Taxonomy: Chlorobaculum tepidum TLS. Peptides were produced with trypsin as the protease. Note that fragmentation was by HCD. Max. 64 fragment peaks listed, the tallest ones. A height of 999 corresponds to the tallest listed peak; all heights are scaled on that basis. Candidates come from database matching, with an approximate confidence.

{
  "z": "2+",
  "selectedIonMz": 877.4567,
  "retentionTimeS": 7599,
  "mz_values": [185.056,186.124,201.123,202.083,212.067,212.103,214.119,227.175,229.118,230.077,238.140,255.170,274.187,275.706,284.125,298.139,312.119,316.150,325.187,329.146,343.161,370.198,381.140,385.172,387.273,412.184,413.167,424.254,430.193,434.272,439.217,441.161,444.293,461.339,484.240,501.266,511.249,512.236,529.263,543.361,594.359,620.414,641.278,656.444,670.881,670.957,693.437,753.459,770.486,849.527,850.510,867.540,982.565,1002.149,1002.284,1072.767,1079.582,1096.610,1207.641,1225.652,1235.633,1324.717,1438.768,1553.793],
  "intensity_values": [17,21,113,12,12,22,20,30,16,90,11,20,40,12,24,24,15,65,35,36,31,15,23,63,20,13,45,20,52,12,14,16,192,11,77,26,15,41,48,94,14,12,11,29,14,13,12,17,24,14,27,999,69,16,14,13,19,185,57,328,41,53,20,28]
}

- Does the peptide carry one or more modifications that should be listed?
  No, none.

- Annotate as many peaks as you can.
  274.187,y2
387.273,y3
444.293,y4
543.361,y5
656.444,y6
770.486,y7
867.540,y8
434.272,y8^2
982.565,y9
1096.610,y10
1225.652,y11
1324.717,y12
1438.768,y13
1553.793,y14
201.123,b2
316.150,b3
430.193,b4
529.263,b5
753.459,y7-NH3
850.510,y8-NH3
1079.582,y10-NH3
1207.641,y11-H2O
298.139,b3-H2O
412.184,b4-H2O
413.167,b4-NH3
511.249,b5-H2O
512.236,b5-NH3
641.278,b6-NH3
501.266,a5
186.124,internal-NV-CO
202.083,internal-DN-CO
212.103,internal-PN
214.119,internal-NV
229.118,internal-LD
230.077,internal-DN
325.187,internal-PNL
329.146,internal-DNV
343.161,internal-LDN
424.254,internal-PNLV
594.359,internal-PNLVGL

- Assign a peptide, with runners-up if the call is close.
  SLDNVENDPNLVGLVR
Confidence: 99%

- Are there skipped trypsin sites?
  No missed cleavages.

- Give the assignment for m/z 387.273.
  m/z 387.273 is labelled y3, which refers to the last 3 residues (LVR), charge 1+.

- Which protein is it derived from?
  Citramalate synthase (leuA-1, Q8KES0), residues 78 to 93.